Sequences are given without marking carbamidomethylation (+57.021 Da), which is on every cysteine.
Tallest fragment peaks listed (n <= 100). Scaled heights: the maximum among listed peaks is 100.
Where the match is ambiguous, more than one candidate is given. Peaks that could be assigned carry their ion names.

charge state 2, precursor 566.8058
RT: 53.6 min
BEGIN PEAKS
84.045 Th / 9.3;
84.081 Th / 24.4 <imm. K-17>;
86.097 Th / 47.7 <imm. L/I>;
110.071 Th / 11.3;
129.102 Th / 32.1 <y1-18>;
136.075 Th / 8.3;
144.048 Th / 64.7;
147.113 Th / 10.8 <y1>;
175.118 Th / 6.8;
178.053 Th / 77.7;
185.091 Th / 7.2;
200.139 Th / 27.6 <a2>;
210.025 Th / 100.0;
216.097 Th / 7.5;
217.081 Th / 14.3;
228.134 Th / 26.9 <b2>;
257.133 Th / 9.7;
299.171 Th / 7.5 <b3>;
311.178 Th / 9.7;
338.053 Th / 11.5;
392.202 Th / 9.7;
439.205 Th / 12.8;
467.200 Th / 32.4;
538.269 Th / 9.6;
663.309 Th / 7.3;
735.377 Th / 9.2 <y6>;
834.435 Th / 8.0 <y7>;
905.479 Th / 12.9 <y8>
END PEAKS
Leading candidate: NLAVMDDKVK (confidence 90%)
Chemical formula: C48H85N13O16S
Theoretical neutral mass: 1131.5958 Da
Precursor mass error: +1.1 ppm
Explained intensity: 34%
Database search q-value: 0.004
Observed mass: 1131.597 Da

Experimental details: Protease for the digest: trypsin. Tandem mass spectra were obtained on Q Exactive Plus.